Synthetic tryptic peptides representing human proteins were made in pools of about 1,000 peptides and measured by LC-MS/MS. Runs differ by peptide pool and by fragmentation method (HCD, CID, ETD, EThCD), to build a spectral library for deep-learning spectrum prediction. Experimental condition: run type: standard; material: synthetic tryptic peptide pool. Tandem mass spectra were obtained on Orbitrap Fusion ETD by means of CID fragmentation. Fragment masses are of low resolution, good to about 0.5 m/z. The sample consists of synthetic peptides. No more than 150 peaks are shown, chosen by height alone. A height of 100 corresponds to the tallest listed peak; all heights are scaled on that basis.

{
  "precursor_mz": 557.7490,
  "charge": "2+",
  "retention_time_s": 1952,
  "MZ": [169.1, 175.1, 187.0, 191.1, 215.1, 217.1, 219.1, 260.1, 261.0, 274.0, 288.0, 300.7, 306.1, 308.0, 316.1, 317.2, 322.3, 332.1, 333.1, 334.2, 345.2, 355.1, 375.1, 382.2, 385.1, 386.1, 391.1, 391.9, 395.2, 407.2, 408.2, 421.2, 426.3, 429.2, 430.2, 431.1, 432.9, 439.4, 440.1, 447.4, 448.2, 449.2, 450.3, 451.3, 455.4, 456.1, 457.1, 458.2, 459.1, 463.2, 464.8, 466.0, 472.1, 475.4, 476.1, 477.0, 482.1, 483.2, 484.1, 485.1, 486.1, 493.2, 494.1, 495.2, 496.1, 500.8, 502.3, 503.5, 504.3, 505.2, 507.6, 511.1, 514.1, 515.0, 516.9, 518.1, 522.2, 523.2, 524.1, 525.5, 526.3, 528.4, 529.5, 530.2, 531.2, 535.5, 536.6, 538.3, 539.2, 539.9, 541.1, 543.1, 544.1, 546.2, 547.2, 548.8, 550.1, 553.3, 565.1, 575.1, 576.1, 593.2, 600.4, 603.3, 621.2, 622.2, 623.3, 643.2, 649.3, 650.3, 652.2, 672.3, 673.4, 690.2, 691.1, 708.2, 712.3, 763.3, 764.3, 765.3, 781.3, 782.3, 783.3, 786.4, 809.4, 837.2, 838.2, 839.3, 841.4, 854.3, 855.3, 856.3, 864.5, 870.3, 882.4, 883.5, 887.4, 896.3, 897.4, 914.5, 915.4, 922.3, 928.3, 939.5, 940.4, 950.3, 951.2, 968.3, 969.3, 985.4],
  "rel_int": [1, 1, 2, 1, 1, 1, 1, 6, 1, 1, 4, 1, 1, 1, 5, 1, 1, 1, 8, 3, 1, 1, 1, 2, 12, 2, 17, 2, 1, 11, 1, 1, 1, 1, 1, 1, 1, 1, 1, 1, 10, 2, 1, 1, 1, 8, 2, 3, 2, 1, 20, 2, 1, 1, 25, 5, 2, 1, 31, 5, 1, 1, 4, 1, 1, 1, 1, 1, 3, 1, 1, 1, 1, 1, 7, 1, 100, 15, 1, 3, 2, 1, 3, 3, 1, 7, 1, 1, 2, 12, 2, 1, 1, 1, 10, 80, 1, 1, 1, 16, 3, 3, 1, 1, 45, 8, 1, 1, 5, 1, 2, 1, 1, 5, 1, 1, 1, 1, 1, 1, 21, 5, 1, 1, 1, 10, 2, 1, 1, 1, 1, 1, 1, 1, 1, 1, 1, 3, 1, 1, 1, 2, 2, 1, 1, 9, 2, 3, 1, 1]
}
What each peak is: y4 (522.2) | prec-H2O^2+ (548.8) | y5 (621.2) | y8-H2O^2+ (484.1) | b4-H2O (476.1) | y6 (781.3) | y7^2+ (464.8) | y6^2+ (391.1) | b5-H2O (575.1) | y4 isotope (523.2) | y3 (407.2) | b7-H2O (837.2) | b8-H2O (950.3) | y5 isotope (622.2) | y2 (260.1) | b6-H2O (690.2) | y6 isotope (782.3) | b4-H2O isotope (477.0) | b3-H2O (316.1) | b4 (494.1) | y4-H2O (504.3) | b5 (593.2) | b5-H2O isotope (576.1) | b7-H2O isotope (838.2) | b8-H2O isotope (951.2) | y3 isotope (408.2) | y4-H2O isotope (505.2) | b6-H2O isotope (691.1) | b4 isotope (495.2)
Proposed peptide: EGFC(cam)VDM(ox)LK
Confidence: confident
Elemental formula: C47H75N11O16S2
Error: -0.0 ppm
Explained intensity: 68%
Backbone bonds with an ion: 6 of 8
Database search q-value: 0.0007
Peptide ends: one end was not made by the enzyme
Order not shown by the fragments: E1-G2, L8-K9